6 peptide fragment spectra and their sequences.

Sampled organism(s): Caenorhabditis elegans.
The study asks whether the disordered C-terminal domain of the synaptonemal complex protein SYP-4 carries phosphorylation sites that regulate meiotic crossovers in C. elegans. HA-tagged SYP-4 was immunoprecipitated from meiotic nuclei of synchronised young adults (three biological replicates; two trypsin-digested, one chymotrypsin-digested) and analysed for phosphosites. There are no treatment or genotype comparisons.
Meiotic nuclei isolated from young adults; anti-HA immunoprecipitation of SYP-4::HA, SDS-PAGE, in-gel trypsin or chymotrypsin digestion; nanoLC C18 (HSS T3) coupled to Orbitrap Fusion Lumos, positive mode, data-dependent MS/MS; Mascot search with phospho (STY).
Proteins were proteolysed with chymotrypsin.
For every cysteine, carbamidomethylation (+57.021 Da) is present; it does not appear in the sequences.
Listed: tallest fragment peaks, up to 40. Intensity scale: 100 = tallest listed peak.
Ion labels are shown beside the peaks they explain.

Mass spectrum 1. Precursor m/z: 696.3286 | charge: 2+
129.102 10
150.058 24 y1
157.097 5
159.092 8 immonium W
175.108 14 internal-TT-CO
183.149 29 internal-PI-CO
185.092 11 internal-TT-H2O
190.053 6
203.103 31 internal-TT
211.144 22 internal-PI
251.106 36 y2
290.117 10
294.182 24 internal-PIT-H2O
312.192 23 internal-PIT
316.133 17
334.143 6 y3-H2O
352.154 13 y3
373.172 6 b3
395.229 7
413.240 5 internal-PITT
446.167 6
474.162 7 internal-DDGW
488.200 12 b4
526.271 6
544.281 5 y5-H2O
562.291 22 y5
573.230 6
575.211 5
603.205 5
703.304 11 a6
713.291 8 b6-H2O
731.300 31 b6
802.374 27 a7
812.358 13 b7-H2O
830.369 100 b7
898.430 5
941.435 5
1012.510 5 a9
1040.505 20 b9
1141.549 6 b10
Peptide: KEDDGWVPITTM
Certainty: 0.99
Other contenders: none in contention
Neutral mass: 1390.643 Da
Order taken from the database: K1-D3, G5-W6, P8-I9

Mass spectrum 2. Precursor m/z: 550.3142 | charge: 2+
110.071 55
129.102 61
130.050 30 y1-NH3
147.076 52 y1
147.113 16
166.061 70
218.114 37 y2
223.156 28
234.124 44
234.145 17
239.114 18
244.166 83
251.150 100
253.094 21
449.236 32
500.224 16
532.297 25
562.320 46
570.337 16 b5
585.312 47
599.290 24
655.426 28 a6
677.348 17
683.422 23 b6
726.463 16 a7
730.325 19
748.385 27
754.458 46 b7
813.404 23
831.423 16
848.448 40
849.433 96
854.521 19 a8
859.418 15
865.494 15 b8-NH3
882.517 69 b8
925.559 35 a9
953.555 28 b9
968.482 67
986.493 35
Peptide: KARDVIAQAQ
Certainty: 0.99
Other contenders: none in contention
Neutral mass: 1098.614 Da
Order taken from the database: K1-V5

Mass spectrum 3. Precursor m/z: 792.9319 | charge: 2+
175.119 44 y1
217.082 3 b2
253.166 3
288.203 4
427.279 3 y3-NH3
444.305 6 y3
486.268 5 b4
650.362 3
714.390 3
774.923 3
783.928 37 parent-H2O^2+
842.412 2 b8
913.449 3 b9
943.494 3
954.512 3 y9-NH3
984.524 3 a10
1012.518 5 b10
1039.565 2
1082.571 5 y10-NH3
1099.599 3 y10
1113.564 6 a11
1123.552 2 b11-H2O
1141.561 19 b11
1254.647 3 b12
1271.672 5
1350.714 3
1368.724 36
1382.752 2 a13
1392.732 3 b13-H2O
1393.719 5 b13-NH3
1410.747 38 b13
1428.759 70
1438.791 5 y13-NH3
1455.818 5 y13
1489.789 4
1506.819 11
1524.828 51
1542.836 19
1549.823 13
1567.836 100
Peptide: ESIRQGGNAVEIRR
Certainty: 0.99
Other contenders: none in contention
Neutral mass: 1583.849 Da
Order taken from the database: I3-R4, Q5-N8

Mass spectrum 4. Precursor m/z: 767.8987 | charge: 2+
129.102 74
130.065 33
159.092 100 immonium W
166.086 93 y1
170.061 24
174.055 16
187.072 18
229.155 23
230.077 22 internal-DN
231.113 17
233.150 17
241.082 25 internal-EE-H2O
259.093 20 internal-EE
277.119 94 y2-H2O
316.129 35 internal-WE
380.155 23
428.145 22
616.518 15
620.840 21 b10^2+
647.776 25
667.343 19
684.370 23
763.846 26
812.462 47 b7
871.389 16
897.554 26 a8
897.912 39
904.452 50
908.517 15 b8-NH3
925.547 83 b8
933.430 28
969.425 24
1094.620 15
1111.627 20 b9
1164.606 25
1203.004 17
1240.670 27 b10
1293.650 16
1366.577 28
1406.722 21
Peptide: KLKNVDNIWEEF
Certainty: 0.99
Other contenders: none in contention
Neutral mass: 1533.783 Da
Order taken from the database: K1-N7

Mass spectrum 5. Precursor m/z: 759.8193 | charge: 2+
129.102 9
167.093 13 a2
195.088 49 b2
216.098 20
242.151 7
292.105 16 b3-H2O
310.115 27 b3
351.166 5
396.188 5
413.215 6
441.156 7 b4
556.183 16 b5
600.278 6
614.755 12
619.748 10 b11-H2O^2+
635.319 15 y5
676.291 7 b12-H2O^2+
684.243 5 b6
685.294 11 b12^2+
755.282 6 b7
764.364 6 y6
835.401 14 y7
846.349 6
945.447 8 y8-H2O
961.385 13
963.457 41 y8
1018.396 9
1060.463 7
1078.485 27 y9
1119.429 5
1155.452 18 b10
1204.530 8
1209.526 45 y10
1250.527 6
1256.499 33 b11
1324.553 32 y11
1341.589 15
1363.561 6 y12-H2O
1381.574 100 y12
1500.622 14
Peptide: HGDMDQAERDTIM
Certainty: 0.99
Other contenders: none in contention
Neutral mass: 1517.624 Da
Order taken from the database: R9-D10

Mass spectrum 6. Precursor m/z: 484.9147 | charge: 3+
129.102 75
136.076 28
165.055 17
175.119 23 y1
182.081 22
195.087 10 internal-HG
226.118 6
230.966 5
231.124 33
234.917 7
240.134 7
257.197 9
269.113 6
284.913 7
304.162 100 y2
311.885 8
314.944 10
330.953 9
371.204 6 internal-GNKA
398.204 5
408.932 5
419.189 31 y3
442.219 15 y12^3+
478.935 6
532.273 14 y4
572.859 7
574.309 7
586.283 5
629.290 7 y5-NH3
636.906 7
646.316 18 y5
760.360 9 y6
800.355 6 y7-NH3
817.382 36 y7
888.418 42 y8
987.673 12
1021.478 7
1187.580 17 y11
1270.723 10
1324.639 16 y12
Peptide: KHGNKAGNNIDER
Certainty: 0.99
Other contenders: none in contention
Neutral mass: 1451.722 Da
Order taken from the database: G3-K5